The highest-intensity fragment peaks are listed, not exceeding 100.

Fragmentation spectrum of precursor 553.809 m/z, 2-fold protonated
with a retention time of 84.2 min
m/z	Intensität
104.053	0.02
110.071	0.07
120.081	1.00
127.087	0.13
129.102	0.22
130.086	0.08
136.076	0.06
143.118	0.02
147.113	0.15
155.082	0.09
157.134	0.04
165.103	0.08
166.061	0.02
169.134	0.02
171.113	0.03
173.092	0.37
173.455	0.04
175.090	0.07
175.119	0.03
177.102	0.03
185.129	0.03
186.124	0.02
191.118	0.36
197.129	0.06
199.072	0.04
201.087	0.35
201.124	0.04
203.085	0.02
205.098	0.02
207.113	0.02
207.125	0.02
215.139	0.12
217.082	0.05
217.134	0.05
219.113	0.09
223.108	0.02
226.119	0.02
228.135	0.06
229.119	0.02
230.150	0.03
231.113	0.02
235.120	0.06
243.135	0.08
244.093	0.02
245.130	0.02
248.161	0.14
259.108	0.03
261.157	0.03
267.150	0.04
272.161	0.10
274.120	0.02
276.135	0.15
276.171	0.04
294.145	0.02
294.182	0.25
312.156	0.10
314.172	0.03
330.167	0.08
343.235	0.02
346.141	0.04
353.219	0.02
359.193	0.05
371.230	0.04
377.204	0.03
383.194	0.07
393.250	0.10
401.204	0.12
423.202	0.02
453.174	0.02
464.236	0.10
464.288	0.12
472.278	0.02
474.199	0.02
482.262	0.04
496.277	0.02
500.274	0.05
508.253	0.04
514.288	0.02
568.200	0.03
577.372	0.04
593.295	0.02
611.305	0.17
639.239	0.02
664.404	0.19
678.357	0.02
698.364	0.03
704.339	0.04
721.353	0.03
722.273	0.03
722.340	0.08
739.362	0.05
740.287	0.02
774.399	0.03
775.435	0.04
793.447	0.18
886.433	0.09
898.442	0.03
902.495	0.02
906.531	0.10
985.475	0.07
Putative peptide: AEIESIAVFK
Est. probability: 99%
Not ruled out: none in contention
PTMs: none
Formula: C51H83N11O16
Theoretical neutral mass: 1105.6019 Da
Share of listed intensity explained: 49%
Cleavages seen: 8 of 9
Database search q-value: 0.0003
Protein match: Tex-like protein N-terminal domain protein (HMPREF0397_1448, D5RE13)
Location: 293-302
Protein's organism: Fusobacterium nucleatum
Order not shown by the fragments: A1-E2
Fragment ions: 120.081 (imm(F)), 173.092 (a(2)), 201.087 (b(2)), 294.182 (y(2)), 129.102 (y(1)-H2O), 664.404 (y(6)), 793.447 (y(7)), 147.113 (y(1)), 464.288 (y(4)), 401.204 (internal ESIA), 272.161 (internal SIA), 393.250 (y(3)), 312.156 (internal IES-H2O), 906.531 (y(8)), 130.086 (y(1)-NH3), 330.167 (internal IES), 371.230 (internal SIAV), 775.435 (y(7)-H2O), 276.171 (y(2)-H2O), 577.372 (y(5)), 314.172 (b(3))
Likely also present: AFFQFSETK (2+), giving 219.113 (b(2)), 248.161 (y(2)), 377.204 (y(3)), 464.236 (y(4)), 611.305 (y(5)), 739.362 (y(6)), 886.433 (y(7))

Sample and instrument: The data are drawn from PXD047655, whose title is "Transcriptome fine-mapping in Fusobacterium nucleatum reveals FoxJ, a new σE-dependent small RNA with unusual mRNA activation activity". Organism(s): Fusobacterium nucleatum subsp. nucleatum ATCC 23726. Sample conditions: strain: ATCC 23726; material: cells; genome: NZ_CP028109.1. Digestion was done with trypsin. Instrument used: Orbitrap Fusion. Fragmentation used: HCD.